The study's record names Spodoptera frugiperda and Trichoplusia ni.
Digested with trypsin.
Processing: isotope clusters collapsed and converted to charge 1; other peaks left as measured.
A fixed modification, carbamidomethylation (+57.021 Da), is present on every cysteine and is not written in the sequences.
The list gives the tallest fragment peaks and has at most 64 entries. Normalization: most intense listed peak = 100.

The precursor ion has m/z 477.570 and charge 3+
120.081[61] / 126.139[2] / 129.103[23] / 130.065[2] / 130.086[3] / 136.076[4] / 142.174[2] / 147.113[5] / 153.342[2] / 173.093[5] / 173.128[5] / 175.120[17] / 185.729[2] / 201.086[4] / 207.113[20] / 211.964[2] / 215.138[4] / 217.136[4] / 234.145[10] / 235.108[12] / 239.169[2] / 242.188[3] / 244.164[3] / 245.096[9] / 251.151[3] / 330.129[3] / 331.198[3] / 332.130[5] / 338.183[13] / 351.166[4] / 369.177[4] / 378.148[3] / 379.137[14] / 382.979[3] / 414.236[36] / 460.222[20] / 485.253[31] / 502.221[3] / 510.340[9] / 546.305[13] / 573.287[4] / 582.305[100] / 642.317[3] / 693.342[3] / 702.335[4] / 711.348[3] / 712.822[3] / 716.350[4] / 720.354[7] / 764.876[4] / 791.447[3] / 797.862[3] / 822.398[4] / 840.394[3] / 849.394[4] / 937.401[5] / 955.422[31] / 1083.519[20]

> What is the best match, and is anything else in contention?
* FSIKDEEPFYR: 0.99

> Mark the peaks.
582.305: y4 | 120.081: imm F | 485.253: y3 | 955.422: y7 | 1083.519: y8 | 207.113: a2 | 175.120: y1 | 338.183: y2 | 235.108: b2 | 720.354: b6 | 937.401: y7-H2O | 136.076: imm Y | 849.394: b7 | 840.394: y6 | 711.348: y5 | 642.317: y10^2 | 693.342: y5-H2O | 242.188: int(IK)

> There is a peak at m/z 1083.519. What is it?
That's y8 at m/z 1083.519, in other words the last 8 residues (KDEEPFYR), charge 1+.

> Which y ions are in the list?
y1, y2, y3, y4, y5, y6, y7, y8 and y10.

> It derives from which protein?
separase (LOC113502987, A0A7E5WIP6, Trichoplusia ni), residues 131 to 141.